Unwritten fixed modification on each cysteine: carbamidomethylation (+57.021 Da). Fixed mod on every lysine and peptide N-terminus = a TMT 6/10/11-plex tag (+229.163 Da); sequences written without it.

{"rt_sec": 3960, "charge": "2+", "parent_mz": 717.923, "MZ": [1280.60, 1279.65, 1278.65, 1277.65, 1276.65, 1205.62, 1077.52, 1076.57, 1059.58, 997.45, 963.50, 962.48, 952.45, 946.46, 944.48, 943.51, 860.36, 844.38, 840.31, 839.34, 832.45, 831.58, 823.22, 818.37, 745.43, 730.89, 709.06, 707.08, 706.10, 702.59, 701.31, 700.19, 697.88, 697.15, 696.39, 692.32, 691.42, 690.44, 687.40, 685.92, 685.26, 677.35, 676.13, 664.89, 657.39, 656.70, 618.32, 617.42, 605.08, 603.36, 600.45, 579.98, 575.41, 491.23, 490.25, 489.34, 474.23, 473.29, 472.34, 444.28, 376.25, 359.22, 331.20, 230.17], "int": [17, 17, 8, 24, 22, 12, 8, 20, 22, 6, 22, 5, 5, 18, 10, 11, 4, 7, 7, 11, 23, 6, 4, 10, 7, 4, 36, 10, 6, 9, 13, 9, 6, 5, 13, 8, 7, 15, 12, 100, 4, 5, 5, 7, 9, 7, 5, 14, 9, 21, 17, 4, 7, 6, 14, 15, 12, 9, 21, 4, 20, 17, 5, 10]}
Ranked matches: {"ELMSQQLK": "confident, 99%"}
PTMs: only the fixed ones | Chemical formula: C57[13C]8H113N13[15N]2O18S | Monoisotopic mass: 1433.8318 Da | Explained intensity: 43% | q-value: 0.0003 | Neutral mass: 1433.831 Da | Order not shown by the fragments: none
Matched peaks:
mz,ion
709.06,p-H2O²⁺
832.45,y5
963.50,y6
1059.58,b7
472.34,b2
603.36,b3
1076.57,y7
376.25,y1
946.46,b6
359.22,b1
600.45,y3-NH3
690.44,b4
489.34,y2
617.42,y3
818.37,b5
473.29,b2 isotope
1077.52,y7 isotope
575.41,a3
691.42,b4 isotope
745.43,y4
618.32,y3 isotope
331.20,a1
444.28,a2

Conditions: Organism: Homo sapiens. Protease for the digest: trypsin. Acquisition details: instrument Orbitrap Fusion Lumos, fragmentation CID. Fragment masses are of low resolution, good to about 0.5 m/z.